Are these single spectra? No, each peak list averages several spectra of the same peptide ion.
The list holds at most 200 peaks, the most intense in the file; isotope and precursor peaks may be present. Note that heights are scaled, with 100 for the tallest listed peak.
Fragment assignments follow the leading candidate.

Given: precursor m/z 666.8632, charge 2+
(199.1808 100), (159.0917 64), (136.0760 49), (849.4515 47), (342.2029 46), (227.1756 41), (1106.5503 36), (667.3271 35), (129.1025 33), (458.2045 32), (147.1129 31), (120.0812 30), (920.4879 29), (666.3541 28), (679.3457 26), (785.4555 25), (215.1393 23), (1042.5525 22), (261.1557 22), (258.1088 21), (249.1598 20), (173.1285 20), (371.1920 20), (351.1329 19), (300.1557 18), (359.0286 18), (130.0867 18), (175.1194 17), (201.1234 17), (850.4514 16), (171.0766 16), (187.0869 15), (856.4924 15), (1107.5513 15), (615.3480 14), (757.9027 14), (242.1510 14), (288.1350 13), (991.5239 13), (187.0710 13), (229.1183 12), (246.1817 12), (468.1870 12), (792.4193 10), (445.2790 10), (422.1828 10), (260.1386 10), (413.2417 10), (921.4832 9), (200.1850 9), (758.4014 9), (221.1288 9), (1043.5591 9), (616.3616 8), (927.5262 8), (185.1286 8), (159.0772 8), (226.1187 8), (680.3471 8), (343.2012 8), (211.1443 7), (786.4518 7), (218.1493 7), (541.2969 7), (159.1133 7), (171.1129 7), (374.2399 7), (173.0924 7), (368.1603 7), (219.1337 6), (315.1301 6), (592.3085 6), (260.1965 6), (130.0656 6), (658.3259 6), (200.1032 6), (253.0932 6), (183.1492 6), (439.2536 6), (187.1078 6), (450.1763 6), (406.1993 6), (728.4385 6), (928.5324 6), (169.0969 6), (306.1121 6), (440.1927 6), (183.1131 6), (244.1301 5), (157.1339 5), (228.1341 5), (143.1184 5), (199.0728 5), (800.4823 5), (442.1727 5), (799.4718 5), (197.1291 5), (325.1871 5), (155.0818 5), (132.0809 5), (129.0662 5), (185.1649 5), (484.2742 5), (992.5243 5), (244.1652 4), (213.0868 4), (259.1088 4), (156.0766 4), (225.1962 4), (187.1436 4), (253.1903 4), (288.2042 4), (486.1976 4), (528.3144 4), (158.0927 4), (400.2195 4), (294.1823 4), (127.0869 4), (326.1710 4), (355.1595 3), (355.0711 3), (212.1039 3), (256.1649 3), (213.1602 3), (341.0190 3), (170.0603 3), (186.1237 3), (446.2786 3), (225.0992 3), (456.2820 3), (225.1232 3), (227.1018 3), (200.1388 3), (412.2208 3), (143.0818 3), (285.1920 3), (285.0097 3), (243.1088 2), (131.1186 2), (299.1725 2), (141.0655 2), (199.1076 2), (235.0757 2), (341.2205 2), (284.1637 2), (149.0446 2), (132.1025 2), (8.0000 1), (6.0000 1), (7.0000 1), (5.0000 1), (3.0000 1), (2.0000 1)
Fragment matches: 147.1129 = y1 +K | 261.1557 = y2 +N | 374.2399 = y3 +L | 445.2790 = y4 +A | 592.3085 = y5 +M(+15.99) | 679.3457 = y6 +S | 849.4515 = y8 +GL | 920.4879 = y9 +A | 991.5239 = y10 +A | 1106.5503 = y11 +D | 227.1756 = b2 +LL | 342.2029 = b3 +D | 413.2417 = b4 +A | 484.2742 = b5 +A | 541.2969 = b6 +G | 129.1025 = y1-H2O | 130.0867 = y1-NH3 | 244.1301 = y2-NH3 | 528.3144 = y5-CH4SO | 615.3480 = y6-CH4SO | 728.4385 = y7-CH4SO | 785.4555 = y8-CH4SO | 856.4924 = y9-CH4SO | 927.5262 = y10-CH4SO | 1042.5525 = y11-CH4SO | 199.1808 = a2 | 456.2820 = a5 | 200.1032 = internal AAG | 242.1510 = internal AGL | 258.1088 = internal DAA | 299.1725 = internal ALN | 300.1557 = internal LDA | 306.1121 = internal SM(+15.99)A | 315.1301 = internal DAAG | 371.1920 = internal LDAA | 200.1850 = a2 isotope | 259.1088 = internal DAA isotope | 343.2012 = b3 isotope | 446.2786 = y4 isotope | 616.3616 = y6-CH4SO isotope | 680.3471 = y6 isotope | 786.4518 = y8-CH4SO isotope | 850.4514 = y8 isotope | 921.4832 = y9 isotope | 928.5324 = y10-CH4SO isotope | 992.5243 = y10 isotope | 1043.5591 = y11-CH4SO isotope | 1107.5513 = y11 isotope
Assignment: LLDAAGLSM(+15.99)ALNK (almost certain, 99%)
PTMs: oxidation on M9 | Molecular formula: C57H101N15O19S | Theoretical neutral mass: 1331.7119 Da | Protein match: Putative lipoprotein AcfD homolog (yghJ, P0CK95) | Organism: Escherichia coli | Order taken from the database: none

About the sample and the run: The sample originates from Escherichia coli. Precursor fragmentation: HCD.